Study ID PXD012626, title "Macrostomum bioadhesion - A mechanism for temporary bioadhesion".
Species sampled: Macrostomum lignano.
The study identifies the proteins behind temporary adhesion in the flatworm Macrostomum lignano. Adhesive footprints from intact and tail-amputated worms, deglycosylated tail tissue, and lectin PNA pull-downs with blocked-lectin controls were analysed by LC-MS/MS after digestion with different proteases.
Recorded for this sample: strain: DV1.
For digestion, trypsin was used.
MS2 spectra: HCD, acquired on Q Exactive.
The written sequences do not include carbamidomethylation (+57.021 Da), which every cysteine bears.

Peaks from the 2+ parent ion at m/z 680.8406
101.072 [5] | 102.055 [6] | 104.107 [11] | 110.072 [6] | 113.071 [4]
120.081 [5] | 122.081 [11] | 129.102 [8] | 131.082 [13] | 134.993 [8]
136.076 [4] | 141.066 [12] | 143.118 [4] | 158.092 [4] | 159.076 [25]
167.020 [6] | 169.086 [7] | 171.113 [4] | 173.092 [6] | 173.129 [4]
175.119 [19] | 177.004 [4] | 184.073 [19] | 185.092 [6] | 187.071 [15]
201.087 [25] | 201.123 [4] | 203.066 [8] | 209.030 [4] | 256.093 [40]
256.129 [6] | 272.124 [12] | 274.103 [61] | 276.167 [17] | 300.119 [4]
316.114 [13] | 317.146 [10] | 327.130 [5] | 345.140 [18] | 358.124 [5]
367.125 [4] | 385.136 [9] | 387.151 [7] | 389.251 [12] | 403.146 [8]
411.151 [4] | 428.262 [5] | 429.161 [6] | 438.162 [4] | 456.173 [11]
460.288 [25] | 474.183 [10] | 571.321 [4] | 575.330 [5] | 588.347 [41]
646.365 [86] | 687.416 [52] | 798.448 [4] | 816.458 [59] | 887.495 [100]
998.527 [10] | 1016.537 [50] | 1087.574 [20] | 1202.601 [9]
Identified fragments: y1 +R = 175.119 | y2 +T = 276.167 | y3 +L = 389.251 | y4 +A = 460.288 | y5 +Q = 588.347 | y6 +V = 687.416 | y7 +E = 816.458 | y8 +A = 887.495 | y9 +E = 1016.537 | y10 +A = 1087.574 | y11 +D = 1202.601 | b2 +AS = 159.076 | b3 +D = 274.103 | b4 +A = 345.140 | b5 +E = 474.183 | y1-17 = 158.092 | y5-17 = 571.321 | y7-18 = 798.448 | y9-18 = 998.527 | b2-18 = 141.066 | b3-18 = 256.093 | b4-18 = 327.130 | b5-18 = 456.173 | a2 = 131.082 | a4 = 317.146 | internal AE-28 = 173.092 | internal DA = 187.071 | internal AE = 201.087 | internal SD = 203.066 | internal AEA = 272.124 | internal DAE = 316.114 | internal DAEA = 387.151 | internal SDAE = 403.146 | Imm-Q = 101.072 | Imm-E = 102.055
Best match: ASDAEAEVQALTR - confident
Precursor error: +2.7 ppm
Backbone bonds with an ion: 11 of 12
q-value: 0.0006
Order not shown by the fragments: A1-S2